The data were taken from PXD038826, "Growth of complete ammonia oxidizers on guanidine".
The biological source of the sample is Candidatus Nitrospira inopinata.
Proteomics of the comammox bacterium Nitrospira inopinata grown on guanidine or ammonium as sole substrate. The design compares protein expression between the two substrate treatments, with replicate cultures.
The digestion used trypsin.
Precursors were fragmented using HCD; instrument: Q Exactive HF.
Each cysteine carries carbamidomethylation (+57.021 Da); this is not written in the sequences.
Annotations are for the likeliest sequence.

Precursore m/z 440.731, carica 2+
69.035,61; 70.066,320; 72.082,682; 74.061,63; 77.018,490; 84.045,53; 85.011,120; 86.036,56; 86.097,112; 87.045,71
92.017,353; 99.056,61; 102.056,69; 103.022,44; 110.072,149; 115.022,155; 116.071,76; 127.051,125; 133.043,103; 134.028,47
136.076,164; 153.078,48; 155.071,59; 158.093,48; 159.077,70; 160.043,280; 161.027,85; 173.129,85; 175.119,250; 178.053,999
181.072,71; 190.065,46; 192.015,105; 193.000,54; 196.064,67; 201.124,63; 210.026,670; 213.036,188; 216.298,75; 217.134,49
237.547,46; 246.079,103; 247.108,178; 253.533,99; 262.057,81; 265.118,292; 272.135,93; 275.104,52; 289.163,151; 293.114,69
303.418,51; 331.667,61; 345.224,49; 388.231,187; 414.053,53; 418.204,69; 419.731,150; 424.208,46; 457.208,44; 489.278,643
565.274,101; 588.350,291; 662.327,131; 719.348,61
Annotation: immonium V 72.082 | immonium T 74.061 | immonium E-H2O 84.045 | a1 102.056 | immonium Y 136.076 | y1-NH3 158.093 | y1 175.119 | a2 265.118 | y2-NH3 272.135 | b2-H2O 275.104 | y2 289.163 | b2 293.114 | y3 388.231 | y4 489.278 | y5 588.350
Candidates:
1) EYVTVNR	0.98
PTMs: none; Calculated monoisotopic mass: 879.4450 Da; Backbone bonds with an ion: 5 of 6; Precursor neutral mass: 879.447 Da; Stretches of unproven order: E1-Y2